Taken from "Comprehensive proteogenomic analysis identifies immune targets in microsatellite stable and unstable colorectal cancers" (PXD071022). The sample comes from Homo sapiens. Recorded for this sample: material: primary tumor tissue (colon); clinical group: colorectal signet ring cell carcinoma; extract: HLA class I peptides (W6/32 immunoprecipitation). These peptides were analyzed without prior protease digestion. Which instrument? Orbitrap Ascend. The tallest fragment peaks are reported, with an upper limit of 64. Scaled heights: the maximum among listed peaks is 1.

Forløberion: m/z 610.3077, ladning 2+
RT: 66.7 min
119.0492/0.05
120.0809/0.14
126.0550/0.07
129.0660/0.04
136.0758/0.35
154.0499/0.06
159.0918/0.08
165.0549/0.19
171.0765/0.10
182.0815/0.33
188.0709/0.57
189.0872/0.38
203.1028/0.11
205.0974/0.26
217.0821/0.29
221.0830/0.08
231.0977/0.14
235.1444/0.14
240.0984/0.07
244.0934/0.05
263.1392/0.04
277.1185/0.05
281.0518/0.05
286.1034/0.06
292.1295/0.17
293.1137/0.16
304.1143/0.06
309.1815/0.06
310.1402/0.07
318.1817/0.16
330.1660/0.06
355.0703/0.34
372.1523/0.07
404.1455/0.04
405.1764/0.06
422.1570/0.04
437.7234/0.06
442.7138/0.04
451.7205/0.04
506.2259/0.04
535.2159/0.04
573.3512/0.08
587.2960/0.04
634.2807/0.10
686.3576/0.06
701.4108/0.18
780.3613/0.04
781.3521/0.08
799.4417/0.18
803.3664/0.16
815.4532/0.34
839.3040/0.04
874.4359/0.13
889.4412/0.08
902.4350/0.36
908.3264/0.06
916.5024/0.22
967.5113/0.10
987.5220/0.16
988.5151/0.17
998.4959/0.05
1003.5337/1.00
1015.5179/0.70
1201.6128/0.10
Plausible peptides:
* SESTNQRVLW (almost certain)
Mods: none
Explained intensity: 49%
Backbone bonds with an ion: 8 of 9
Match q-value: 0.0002
Neutral mass: 1218.601 Da
Ions assigned: 205.0974: y1, 318.1817: y2, 573.3512: y4, 701.4108: y5, 815.4532: y6, 916.5024: y7, 1003.5337: y8, 217.0821: b2, 304.1143: b3, 803.3664: b7, 902.4350: b8, 451.7205: b8++, 1015.5179: b9, 286.1034: b3-H2O, 442.7138: b8-H2O++, 998.4959: b9-NH3, 189.0872: a2, 874.4359: a8, 987.5220: a9, 159.0918: imm W